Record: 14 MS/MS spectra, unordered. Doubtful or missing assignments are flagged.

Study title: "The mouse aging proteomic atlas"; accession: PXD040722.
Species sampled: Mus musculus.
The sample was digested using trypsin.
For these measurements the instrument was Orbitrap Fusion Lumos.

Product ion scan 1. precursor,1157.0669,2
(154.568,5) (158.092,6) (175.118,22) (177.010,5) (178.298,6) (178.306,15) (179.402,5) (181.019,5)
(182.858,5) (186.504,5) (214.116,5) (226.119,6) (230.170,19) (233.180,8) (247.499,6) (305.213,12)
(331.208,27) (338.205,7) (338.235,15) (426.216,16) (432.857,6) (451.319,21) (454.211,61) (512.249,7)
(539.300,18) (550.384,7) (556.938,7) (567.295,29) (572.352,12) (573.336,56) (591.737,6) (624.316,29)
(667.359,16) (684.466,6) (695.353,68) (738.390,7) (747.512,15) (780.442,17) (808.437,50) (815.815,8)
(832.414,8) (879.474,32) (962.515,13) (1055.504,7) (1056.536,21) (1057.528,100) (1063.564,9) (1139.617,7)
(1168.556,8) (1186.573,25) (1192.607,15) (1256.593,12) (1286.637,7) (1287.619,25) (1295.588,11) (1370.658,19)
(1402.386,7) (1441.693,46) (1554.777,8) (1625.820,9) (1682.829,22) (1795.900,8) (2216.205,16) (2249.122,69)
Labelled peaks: 175.12 (y1) | 331.21 (y3) | 573.34 (y5) | 832.41 (y8) | 1057.53 (y11) | 1186.57 (y12) | 1287.62 (y13) | 454.21 (b1) | 567.30 (b2) | 624.32 (b3) | 695.35 (b4) | 808.44 (b5) | 879.47 (b6) | 1256.59 (b9) | 158.09 (y1-NH3) | 1168.56 (y12-H2O) | 1370.66 (y14-CH4SO) | 1441.69 (y15-CH4SO) | 1554.78 (y16-CH4SO) | 1625.82 (y17-CH4SO) | 1682.83 (y18-CH4SO) | 962.52 (b7-CH4SO) | 1063.56 (b8-CH4SO) | 1192.61 (b9-CH4SO) | 426.22 (a1) | 539.30 (a2) | 667.36 (a4) | 780.44 (a5) | 226.12 (int PGA) | 305.21 (cleaved tag)
Top hit: [+304.2071]-C[+45.9877]IGAIAM[+15.9949]TEPGAGSDLQ[+0.9840]GVR (probable)

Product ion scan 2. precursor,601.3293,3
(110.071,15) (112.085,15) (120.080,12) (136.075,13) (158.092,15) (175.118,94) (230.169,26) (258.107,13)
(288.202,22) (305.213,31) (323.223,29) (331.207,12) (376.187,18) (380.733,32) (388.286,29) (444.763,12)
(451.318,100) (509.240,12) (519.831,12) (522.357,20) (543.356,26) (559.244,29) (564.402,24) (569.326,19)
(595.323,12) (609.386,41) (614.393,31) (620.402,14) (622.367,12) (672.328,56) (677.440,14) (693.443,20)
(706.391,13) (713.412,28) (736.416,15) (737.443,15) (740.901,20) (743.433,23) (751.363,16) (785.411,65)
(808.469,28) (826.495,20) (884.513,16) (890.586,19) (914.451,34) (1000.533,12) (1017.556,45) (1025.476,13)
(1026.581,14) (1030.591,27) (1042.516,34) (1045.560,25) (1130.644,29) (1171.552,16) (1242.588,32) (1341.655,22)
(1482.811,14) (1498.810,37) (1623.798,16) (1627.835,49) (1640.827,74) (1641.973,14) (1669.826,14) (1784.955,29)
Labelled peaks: 175.12 (y1) | 559.24 (y5) | 672.33 (y6) | 785.41 (y7) | 914.45 (y8) | 1042.52 (y9) | 1171.55 (y10) | 1242.59 (y11) | 1341.66 (y12) | 380.73 (b4²⁺) | 444.76 (b5²⁺) | 1017.56 (b6) | 1130.64 (b7) | 622.37 (b8²⁺) | 706.39 (b10²⁺) | 1498.81 (b11) | 158.09 (y1-NH3) | 1025.48 (y9-NH3) | 543.36 (b2-NH3) | 614.39 (b3-NH3) | 743.43 (b4-NH3) | 1000.53 (b6-NH3) | 740.90 (b11-H2O²⁺) | 595.32 (precursor-H2O³⁺) | 258.11 (int EQ) | 112.09 (imm. R-NH3) | 305.21 (cleaved tag)
Top hit: [TMTpro]-RVAEQELLD[Dehydrated]ASER (uncertain); alternatively [TMTpro]-RVAEQELLDASE[Dehydrated]R (outside chance); alternatively [TMTpro]-RVAEQELLDAS[Dehydrated]ER (outside chance)
The site of the modification is ambiguous.

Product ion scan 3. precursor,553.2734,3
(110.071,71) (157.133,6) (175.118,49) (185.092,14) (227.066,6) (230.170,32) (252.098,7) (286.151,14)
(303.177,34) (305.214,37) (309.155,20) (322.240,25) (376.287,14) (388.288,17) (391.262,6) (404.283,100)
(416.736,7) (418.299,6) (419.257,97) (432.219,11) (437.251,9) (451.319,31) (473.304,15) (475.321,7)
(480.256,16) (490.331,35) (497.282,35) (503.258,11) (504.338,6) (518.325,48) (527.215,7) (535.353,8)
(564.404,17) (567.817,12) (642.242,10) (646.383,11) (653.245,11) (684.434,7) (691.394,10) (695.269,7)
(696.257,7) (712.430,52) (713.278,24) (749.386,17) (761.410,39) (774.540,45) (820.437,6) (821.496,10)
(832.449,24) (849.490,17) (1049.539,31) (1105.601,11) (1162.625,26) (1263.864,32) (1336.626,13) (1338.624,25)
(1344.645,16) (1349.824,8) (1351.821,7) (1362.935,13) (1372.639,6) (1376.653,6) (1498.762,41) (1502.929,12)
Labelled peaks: 175.12 (y1) | 303.18 (y2) | 432.22 (y3) | 503.26 (y4) | 642.24 (y5) | 713.28 (y6) | 419.26 (b1) | 518.33 (b2) | 646.38 (b3) | 761.41 (b4) | 832.45 (b5) | 286.15 (y2-NH3) | 695.27 (y6-H2O) | 696.26 (y6-NH3) | 391.26 (a1) | 490.33 (a2) | 305.21 (cleaved tag)
Top hit: [TMTpro]-NVQDAIADAEQR with an aluminium ion in place of three protons (+23.958 Da) (unlocalised) (probable)

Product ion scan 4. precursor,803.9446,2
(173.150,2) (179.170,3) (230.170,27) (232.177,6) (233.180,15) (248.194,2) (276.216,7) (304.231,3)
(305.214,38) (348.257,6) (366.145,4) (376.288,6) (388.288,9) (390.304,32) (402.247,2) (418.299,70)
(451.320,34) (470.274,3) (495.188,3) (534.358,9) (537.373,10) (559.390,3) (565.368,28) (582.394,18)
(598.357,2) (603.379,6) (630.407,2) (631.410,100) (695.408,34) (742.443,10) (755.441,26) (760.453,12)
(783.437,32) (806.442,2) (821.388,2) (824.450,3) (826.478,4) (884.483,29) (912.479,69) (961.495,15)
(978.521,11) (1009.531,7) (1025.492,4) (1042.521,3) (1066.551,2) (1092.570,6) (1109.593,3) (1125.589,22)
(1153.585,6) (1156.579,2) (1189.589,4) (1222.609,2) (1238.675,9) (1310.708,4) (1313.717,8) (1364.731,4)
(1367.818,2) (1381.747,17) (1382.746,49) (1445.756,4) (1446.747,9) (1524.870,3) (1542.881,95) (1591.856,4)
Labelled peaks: 451.32 (y1) | 598.36 (y2) | 695.41 (y3) | 824.45 (y4) | 1042.52 (y5) | 1189.59 (y6) | 418.30 (b1) | 565.37 (b2) | 783.44 (b3) | 912.48 (b4) | 1009.53 (b5) | 534.36 (y2-CH4SO) | 631.41 (y3-CH4SO) | 760.45 (y4-CH4SO) | 806.44 (y4-H2O) | 978.52 (y5-CH4SO) | 1025.49 (y5-NH3) | 1125.59 (y6-CH4SO) | 1092.57 (b6-CH4SO) | 390.30 (a1) | 537.37 (a2) | 755.44 (a3) | 884.48 (a4) | 495.19 (int FW[Dioxidation]E) | 305.21 (cleaved tag)
Top hit: [TMTpro]-LFW[Dioxidation]EPM[Oxidation]K[TMTpro] (probable)
Intensity explained: 61%
Residues whose order the peaks leave open: none

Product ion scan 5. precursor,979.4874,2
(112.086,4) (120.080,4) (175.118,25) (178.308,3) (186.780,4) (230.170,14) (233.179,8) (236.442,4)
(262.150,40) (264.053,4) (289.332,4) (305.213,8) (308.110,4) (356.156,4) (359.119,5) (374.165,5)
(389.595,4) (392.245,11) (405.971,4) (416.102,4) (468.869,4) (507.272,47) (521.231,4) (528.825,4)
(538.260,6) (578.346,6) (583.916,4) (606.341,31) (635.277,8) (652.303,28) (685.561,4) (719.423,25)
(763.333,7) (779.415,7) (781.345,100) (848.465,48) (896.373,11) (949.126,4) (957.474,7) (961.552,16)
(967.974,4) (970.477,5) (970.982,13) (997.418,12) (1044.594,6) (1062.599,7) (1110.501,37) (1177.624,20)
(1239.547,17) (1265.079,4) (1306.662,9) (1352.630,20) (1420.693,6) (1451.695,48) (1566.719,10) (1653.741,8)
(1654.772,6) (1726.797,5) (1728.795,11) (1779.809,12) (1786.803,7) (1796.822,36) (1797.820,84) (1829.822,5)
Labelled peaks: 175.12 (y1) | 262.15 (y2) | 538.26 (y4) | 652.30 (y5) | 781.35 (y6) | 896.37 (y7) | 997.42 (y8) | 1110.50 (y9) | 1239.55 (y10) | 1352.63 (y11) | 1451.70 (y12) | 1566.72 (y13) | 392.25 (b1) | 507.27 (b2) | 606.34 (b3) | 719.42 (b4) | 848.47 (b5) | 961.55 (b6) | 1062.60 (b7) | 1177.62 (b8) | 1306.66 (b9) | 374.17 (y3-NH3) | 521.23 (y4-NH3) | 635.28 (y5-NH3) | 763.33 (y6-H2O) | 1044.59 (b7-H2O) | 578.35 (a3) | 970.48 (precursor-H2O²⁺) | 359.12 (int DEN) | 112.09 (imm. R-NH3) | 120.08 (imm. F) | 305.21 (cleaved tag)
Top hit: [TMTpro]-SDVLELTDENFESR (secure)
Intensity explained: 68%
Residues whose order the peaks leave open: F11-E12

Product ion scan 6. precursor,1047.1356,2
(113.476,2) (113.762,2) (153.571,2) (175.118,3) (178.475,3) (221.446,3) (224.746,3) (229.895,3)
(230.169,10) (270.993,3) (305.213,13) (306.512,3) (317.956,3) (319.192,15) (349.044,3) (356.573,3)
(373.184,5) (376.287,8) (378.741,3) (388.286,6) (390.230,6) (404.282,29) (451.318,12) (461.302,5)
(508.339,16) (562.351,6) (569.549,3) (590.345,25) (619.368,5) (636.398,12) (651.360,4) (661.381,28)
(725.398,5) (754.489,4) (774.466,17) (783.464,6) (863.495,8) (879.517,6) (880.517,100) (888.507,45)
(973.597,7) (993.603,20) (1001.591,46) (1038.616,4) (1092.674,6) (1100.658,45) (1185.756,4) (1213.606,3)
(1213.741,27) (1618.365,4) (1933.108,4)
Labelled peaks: 451.32 (y1) | 508.34 (y2) | 636.40 (y3) | 783.46 (y4) | 880.52 (y5) | 993.60 (y6) | 1092.67 (y7) | 404.28 (b1) | 461.30 (b2) | 590.35 (b3) | 661.38 (b4) | 774.47 (b5) | 888.51 (b6) | 1001.59 (b7) | 1100.66 (b8) | 1213.74 (b9) | 619.37 (y3-NH3) | 863.50 (y5-NH3) | 376.29 (a1) | 562.35 (a3) | 973.60 (a7) | 1185.76 (a9) | 1038.62 (precursor-NH3²⁺) | 373.18 (int PFQ) | 305.21 (cleaved tag)
Top hit: [TMTpro]-VGEALNLVIPFQGK[TMTpro] (secure)
Intensity explained: 82%
Residues whose order the peaks leave open: none

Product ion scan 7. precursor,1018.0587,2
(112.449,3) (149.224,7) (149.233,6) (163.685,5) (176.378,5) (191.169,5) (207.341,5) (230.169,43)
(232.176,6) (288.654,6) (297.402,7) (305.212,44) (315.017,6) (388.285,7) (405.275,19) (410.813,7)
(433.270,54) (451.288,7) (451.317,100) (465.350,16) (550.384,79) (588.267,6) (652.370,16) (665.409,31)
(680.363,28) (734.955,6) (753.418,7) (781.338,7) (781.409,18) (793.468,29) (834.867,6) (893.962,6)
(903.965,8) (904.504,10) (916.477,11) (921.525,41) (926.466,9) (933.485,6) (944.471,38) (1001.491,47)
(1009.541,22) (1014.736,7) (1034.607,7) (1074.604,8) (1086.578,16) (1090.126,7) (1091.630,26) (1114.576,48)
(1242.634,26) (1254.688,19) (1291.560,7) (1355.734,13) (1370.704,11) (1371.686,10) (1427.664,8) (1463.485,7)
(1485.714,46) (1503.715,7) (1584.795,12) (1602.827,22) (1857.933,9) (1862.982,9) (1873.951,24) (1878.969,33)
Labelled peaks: 451.32 (y1) | 550.38 (y2) | 665.41 (y3) | 793.47 (y4) | 921.53 (y5) | 1034.61 (y6) | 1091.63 (y7) | 1254.69 (y8) | 1355.73 (y9) | 1602.83 (y11) | 433.27 (b1) | 680.36 (b3) | 781.41 (b4) | 944.47 (b5) | 1001.49 (b6) | 1114.58 (b7) | 1242.63 (b8) | 1485.71 (b10) | 1584.80 (b11) | 904.50 (y5-NH3) | 1074.60 (y7-NH3) | 926.47 (b5-H2O) | 405.28 (a1) | 652.37 (a3) | 753.42 (a4) | 916.48 (a5) | 1086.58 (a7) | 1009.54 (precursor-NH3²⁺) | 305.21 (cleaved tag)
Top hit: [TMTpro]-QGW[Trp->Kynurenin]TYGIQQDVK[TMTpro] (probable)
Intensity explained: 72%
Residues whose order the peaks leave open: G2-W3

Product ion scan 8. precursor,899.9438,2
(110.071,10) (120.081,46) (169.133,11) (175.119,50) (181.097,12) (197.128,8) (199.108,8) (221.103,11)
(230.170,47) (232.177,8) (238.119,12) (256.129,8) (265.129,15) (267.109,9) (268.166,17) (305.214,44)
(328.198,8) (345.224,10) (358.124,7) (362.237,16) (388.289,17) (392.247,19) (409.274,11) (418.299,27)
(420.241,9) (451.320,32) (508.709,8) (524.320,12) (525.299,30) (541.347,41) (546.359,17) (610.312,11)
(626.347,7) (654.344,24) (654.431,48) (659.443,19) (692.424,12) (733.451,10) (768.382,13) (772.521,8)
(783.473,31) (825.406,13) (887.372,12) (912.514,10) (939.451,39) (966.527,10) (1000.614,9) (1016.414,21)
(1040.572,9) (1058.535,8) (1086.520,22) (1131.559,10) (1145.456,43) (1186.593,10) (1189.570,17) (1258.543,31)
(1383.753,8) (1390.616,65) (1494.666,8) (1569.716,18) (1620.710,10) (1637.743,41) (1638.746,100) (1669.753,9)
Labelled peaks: 175.12 (y1) | 345.22 (y3) | 541.35 (y5) | 654.43 (y6) | 783.47 (y7) | 912.51 (y8) | 1040.57 (y9) | 1189.57 (y10) | 392.25 (b1) | 610.31 (b2) | 887.37 (b4) | 1016.41 (b5) | 1145.46 (b6) | 1258.54 (b7) | 328.20 (y3-NH3) | 524.32 (y5-NH3) | 1390.62 (y11-NH3) | 268.17 (int PVA) | 305.21 (cleaved tag)
Top hit: [+304.2071]-SW[+31.9898]C[+45.9877]QEELPVAVR (uncertain)

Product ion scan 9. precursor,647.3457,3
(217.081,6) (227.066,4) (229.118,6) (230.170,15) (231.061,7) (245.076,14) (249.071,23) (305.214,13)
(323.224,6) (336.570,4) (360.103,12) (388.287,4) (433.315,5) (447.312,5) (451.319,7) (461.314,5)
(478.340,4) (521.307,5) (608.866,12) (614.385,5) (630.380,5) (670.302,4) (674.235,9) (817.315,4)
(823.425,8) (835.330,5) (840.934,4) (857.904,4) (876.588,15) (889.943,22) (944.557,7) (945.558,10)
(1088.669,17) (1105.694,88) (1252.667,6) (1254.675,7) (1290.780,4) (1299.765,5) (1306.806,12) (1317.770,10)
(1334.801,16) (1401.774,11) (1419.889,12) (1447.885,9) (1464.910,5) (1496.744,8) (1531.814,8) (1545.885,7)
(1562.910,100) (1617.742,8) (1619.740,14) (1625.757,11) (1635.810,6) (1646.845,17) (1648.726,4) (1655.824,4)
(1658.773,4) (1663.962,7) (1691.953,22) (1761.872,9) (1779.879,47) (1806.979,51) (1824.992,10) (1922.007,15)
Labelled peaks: 249.07 (y2) | 835.33 (y7) | 461.31 (b1) | 447.31 (b2²⁺) | 1105.69 (b4) | 1334.80 (b6) | 1447.89 (b7) | 1562.91 (b8) | 1691.95 (b9) | 1806.98 (b10) | 231.06 (y2-H2O) | 360.10 (y3-H2O) | 817.32 (y7-H2O) | 876.59 (b2-NH3) | 1088.67 (b4-NH3) | 608.87 (b5-NH3²⁺) | 1317.77 (b6-NH3) | 1545.89 (b8-NH3) | 433.32 (a1) | 1306.81 (a6) | 1419.89 (a7) | 1663.96 (a9) | 217.08 (int DE-CO) | 227.07 (int DE-H2O) | 229.12 (int LD) | 245.08 (int DE) | 670.30 (int PDQTLD) | 305.21 (cleaved tag)
Top hit: [TMTpro]-RK[TMTpro]PDQTLDEDD (secure)
Intensity explained: 60%
Residues whose order the peaks leave open: P3-D4, Q5-T6

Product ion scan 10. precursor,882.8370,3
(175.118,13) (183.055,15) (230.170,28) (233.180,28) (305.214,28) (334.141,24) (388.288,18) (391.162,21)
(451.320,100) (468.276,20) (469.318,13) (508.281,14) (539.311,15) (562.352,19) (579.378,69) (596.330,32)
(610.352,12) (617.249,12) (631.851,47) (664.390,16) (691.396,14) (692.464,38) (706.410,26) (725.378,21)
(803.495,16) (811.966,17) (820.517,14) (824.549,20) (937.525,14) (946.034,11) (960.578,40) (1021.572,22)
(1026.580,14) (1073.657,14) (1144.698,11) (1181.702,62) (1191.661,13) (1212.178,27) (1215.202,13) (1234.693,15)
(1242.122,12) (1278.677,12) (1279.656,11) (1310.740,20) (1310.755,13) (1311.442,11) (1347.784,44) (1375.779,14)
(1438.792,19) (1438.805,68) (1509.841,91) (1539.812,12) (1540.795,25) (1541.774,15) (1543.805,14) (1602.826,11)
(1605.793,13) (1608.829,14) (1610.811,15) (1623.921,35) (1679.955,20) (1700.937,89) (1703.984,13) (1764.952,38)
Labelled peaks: 451.32 (y1) | 579.38 (y2) | 692.46 (y3) | 820.52 (y4) | 824.55 (b2) | 469.32 (b3²⁺) | 1181.70 (b5) | 1310.74 (b6) | 1438.81 (b7) | 1509.84 (b8) | 811.97 (b9²⁺) | 1679.96 (b10) | 562.35 (y2-NH3) | 803.50 (y4-NH3) | 960.58 (y6-CH4SO) | 1073.66 (y7-CH4SO) | 1144.70 (y8-CH4SO) | 305.21 (cleaved tag)
Top hit: [TMTpro]-SK[TMTpro]IEDEQALGM[Oxidation]QLQK[TMTpro] (secure)
Intensity explained: 41%
Residues whose order the peaks leave open: S1-K2, E4-D5

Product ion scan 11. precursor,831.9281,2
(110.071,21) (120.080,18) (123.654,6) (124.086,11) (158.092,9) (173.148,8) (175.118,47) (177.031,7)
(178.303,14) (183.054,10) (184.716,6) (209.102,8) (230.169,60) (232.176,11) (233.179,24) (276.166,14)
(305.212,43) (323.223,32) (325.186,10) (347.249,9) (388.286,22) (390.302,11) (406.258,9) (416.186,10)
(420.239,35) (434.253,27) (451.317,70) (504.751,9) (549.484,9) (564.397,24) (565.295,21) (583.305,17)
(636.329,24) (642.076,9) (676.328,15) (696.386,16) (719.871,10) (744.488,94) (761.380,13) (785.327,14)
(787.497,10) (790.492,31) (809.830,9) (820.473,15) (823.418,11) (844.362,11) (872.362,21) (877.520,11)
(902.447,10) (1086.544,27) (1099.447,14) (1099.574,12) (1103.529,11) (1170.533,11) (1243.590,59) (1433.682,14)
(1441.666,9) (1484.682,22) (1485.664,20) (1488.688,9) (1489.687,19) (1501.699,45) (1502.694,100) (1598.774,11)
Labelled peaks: 451.32 (y1) | 564.40 (y2) | 790.49 (y4) | 877.52 (y5) | 434.25 (b1) | 565.30 (b2) | 636.33 (b3) | 785.33 (b4) | 872.36 (b5) | 504.75 (y6-H2O²⁺) | 406.26 (a1) | 844.36 (a5) | 305.21 (cleaved tag)
Top hit: [+304.2071]-EMAC[+45.9877]SPELK[+304.2071] with an M+1 precursor (favoured)

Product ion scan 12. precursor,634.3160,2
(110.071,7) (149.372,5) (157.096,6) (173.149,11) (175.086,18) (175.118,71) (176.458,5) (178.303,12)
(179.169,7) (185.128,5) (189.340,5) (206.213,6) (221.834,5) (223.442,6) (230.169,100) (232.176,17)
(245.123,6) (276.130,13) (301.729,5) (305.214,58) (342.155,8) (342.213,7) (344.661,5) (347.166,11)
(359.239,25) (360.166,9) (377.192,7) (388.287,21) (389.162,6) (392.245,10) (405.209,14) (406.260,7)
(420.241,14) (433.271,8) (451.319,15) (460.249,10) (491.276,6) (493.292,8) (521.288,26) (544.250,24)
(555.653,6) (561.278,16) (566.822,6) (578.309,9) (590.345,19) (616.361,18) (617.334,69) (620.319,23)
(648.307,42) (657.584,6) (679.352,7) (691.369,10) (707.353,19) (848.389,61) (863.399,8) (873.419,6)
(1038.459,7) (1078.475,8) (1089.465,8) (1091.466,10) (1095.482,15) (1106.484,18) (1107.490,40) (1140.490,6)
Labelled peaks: 175.12 (y1) | 377.19 (y2) | 561.28 (y4) | 648.31 (y5) | 848.39 (y7) | 420.24 (b1) | 491.28 (b2) | 620.32 (b3) | 707.35 (b4) | 360.17 (y2-NH3) | 544.25 (y4-NH3) | 873.42 (b6-H2O) | 392.25 (a1) | 679.35 (a4) | 305.21 (cleaved tag)
Top hit: [TMTpro]-DAESPSW[Oxidation]R (favoured)

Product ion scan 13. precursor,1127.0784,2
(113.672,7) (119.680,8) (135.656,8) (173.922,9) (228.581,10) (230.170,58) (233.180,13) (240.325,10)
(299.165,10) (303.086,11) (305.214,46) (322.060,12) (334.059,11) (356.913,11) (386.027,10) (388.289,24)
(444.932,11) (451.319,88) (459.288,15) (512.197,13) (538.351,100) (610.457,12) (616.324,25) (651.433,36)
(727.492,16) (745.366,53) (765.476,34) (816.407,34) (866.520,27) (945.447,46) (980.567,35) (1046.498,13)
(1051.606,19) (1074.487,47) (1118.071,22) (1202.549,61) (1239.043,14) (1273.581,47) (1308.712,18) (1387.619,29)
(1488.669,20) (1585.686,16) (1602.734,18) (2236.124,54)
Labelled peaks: 451.32 (y1) | 538.35 (y2) | 651.43 (y3) | 765.48 (y4) | 866.52 (y5) | 980.57 (y6) | 1051.61 (y7) | 1308.71 (y9) | 616.32 (b3) | 745.37 (b4) | 816.41 (b5) | 945.45 (b6) | 1074.49 (b7) | 1202.55 (b8) | 1273.58 (b9) | 1387.62 (b10) | 1488.67 (b11) | 1585.69 (b12-NH3) | 459.29 (a2) | 1046.50 (a7) | 1118.07 (precursor-H2O²⁺) | 305.21 (cleaved tag)
Top hit: [TMTpro]-Q[Ammonia-loss]AEEAEEQANTNLSK[TMTpro] (favoured)

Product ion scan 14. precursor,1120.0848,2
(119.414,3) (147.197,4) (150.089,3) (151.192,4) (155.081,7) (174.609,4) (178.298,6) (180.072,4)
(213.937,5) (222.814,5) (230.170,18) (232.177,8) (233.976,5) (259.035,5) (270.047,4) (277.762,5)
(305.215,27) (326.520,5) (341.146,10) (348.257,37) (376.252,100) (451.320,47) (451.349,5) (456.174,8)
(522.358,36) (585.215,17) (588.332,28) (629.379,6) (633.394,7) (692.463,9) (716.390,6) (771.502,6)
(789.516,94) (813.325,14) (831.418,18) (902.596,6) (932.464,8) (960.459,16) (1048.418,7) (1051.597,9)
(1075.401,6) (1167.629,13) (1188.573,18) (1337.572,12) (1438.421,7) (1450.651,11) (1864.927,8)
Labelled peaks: 451.32 (y1) | 522.36 (y2) | 692.46 (y4) | 789.52 (y5) | 902.60 (y6) | 1051.60 (y7) | 932.46 (y14²⁺) | 376.25 (b1) | 588.33 (b3) | 716.39 (b4) | 831.42 (b5) | 960.46 (b6) | 1188.57 (b8) | 1337.57 (b9) | 1450.65 (b10) | 348.26 (a1) | 155.08 (int PG) | 341.15 (int PDQ) | 456.17 (int PDQD) | 585.22 (int PDQDE) | 305.22 (cleaved tag)
Top hit: [+304.2071]-APDQDEIDC[+45.9877]LPGLAK[+304.2071] (probable)